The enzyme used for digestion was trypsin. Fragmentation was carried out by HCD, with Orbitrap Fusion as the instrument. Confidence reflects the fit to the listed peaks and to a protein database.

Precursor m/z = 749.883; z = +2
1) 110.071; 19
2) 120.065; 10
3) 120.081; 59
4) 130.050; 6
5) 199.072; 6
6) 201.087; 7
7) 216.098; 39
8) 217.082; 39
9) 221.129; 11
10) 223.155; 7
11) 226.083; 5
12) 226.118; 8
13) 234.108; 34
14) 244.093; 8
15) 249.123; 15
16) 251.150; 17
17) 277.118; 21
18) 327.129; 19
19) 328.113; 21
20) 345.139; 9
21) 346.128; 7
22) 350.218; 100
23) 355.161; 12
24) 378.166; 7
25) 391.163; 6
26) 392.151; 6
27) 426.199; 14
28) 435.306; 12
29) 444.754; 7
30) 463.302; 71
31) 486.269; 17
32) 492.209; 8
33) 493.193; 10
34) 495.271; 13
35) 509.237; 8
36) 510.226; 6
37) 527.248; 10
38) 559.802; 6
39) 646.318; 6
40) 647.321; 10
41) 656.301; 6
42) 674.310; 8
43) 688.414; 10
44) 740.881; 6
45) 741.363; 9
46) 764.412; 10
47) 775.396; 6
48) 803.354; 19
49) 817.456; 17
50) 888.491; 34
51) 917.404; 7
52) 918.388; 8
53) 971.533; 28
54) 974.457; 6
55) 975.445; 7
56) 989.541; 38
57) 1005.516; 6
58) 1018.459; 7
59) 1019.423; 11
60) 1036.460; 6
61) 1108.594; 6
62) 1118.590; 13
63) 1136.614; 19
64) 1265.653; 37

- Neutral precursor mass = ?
  Using (m/z − 1.00728) × 2, the mass is 1497.751 Da.

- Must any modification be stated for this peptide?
  The answer is no.

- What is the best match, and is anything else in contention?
  VLHIPQEATFENT
Estimated probability: 0.99

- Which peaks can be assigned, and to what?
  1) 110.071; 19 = imm H
2) 120.065; 10 = y1
3) 120.081; 59 = imm F
4) 130.050; 6 = unknown
5) 199.072; 6 = unknown
6) 201.087; 7 = int EA
7) 216.098; 39 = y2-H2O
8) 217.082; 39 = y2-NH3
9) 221.129; 11 = int TF-CO
10) 223.155; 7 = int LH-CO
11) 226.083; 5 = int EN-H2O
12) 226.118; 8 = int PQ
13) 234.108; 34 = y2
14) 244.093; 8 = int EN
15) 249.123; 15 = int TF
16) 251.150; 17 = int LH
17) 277.118; 21 = int FE
18) 327.129; 19 = unknown
19) 328.113; 21 = unknown
20) 345.139; 9 = y3-H2O
21) 346.128; 7 = y3-NH3
22) 350.218; 100 = b3
23) 355.161; 12 = int PQE
24) 378.166; 7 = int TFE
25) 391.163; 6 = int FEN
26) 392.151; 6 = unknown
27) 426.199; 14 = int PQEA
28) 435.306; 12 = a4
29) 444.754; 7 = b8^2
30) 463.302; 71 = b4
31) 486.269; 17 = b9-H2O^2
32) 492.209; 8 = y4-H2O
33) 493.193; 10 = y4-NH3
34) 495.271; 13 = b9^2
35) 509.237; 8 = unknown
36) 510.226; 6 = unknown
37) 527.248; 10 = int PQEAT
38) 559.802; 6 = b10-H2O^2
39) 646.318; 6 = unknown
40) 647.321; 10 = unknown
41) 656.301; 6 = unknown
42) 674.310; 8 = int PQEATF
43) 688.414; 10 = b6
44) 740.881; 6 = parent-H2O^2
45) 741.363; 9 = parent-NH3^2
46) 764.412; 10 = unknown
47) 775.396; 6 = unknown
48) 803.354; 19 = unknown
49) 817.456; 17 = b7
50) 888.491; 34 = b8
51) 917.404; 7 = unknown
52) 918.388; 8 = unknown
53) 971.533; 28 = b9-H2O
54) 974.457; 6 = unknown
55) 975.445; 7 = unknown
56) 989.541; 38 = b9
57) 1005.516; 6 = unknown
58) 1018.459; 7 = unknown
59) 1019.423; 11 = y9-NH3
60) 1036.460; 6 = y9
61) 1108.594; 6 = unknown
62) 1118.590; 13 = b10-H2O
63) 1136.614; 19 = b10
64) 1265.653; 37 = b11

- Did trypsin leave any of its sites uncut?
  Zero missed sites.

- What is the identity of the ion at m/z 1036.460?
  The m/z 1036.460 peak is y9, meaning the last 9 residues (PQEATFENT), charge 1+.

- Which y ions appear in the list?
  y1, y2 and y9.

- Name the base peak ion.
  The peak at m/z 350.218 is the ion b3, which here means the first 3 residues (VLH), charge 1+.